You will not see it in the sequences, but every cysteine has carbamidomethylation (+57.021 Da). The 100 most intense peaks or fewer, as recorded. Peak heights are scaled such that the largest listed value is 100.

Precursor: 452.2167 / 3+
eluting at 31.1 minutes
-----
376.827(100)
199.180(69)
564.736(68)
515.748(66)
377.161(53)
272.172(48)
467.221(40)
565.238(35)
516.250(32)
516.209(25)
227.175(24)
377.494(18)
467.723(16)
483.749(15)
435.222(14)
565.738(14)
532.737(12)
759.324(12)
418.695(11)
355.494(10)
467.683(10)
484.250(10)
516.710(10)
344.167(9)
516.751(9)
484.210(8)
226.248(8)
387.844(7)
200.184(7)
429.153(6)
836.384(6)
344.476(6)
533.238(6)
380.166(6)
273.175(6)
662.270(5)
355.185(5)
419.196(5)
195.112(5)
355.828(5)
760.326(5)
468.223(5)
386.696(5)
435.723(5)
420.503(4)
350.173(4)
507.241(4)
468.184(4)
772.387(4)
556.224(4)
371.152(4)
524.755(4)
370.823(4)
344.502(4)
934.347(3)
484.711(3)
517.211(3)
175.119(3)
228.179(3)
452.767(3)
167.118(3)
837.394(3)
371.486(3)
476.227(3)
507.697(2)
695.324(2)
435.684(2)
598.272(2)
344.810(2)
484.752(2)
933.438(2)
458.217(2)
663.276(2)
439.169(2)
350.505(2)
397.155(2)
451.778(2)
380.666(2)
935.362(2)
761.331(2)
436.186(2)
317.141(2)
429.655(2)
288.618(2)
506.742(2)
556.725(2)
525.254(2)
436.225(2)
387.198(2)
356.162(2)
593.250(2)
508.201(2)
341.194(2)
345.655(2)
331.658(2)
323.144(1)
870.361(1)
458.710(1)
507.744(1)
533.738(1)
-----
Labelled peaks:
175.119,y1
272.172,y2
439.169,y3
288.618,y4++
467.683,y7++
516.209,y8++
344.476,y8+++
564.736,y9++
376.827,y9+++
227.175,b2
341.194,y3-H3PO4
836.384,y7-H3PO4
870.361,y7-CH4SO
418.695,y7-H3PO4++
435.684,y7-CH4SO++
933.438,y8-H3PO4
467.221,y8-H3PO4++
484.210,y8-CH4SO++
507.697,y8-NH3++
515.748,y9-H3PO4++
532.737,y9-CH4SO++
556.224,y9-NH3++
199.180,a2
167.118,int(PP-CO)
195.112,int(PP)
593.250,int(PPM[+15.9949]NH)
200.184,a2 isotope
228.179,b2 isotope
273.175,y2 isotope
344.810,y8+++ isotope
377.161,y9+++ isotope
377.494,y9+++ 2nd isotope
419.196,y7-H3PO4++ isotope
436.186,y7-CH4SO++ isotope
467.723,y8-H3PO4++ isotope
468.184,y7++ isotope
468.223,y8-H3PO4++ 2nd isotope
484.711,y8-CH4SO++ isotope
508.201,y8-NH3++ isotope
516.250,y9-H3PO4++ isotope
516.710,y8++ isotope
516.751,y9-H3PO4++ 2nd isotope
517.211,y8++ 2nd isotope
533.238,y9-CH4SO++ isotope
533.738,y9-CH4SO++ 2nd isotope
556.725,y9-NH3++ isotope
565.238,y9++ isotope
565.738,y9++ 2nd isotope
837.394,y7-H3PO4 isotope
Peptide call: LLPPPM[+15.9949]NHS[+79.9663]PR (prob. 0.99)
Mods: oxidation on M6 and phosphorylation on S9; Mass error: +1.3 ppm; Matched intensity: 78%; Backbone bonds with an ion: 7 of 10; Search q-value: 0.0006; Precursor neutral mass: 1353.628 Da; Order taken from the database: P5-N7

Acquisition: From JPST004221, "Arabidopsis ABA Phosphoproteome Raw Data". The sample originates from Arabidopsis thaliana. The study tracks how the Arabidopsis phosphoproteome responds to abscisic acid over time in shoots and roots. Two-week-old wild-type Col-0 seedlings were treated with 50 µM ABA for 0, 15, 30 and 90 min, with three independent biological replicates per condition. Sample conditions: strain: Col-0; genotype: wild type; material: root; treatment: abscisic acid (ABA); dose: 50 µM; time: 0 min; extract: phosphopeptide enrichment (HAMMOC). Protease for the digest: trypsin. Acquisition details: instrument Q Exactive, fragmentation HCD.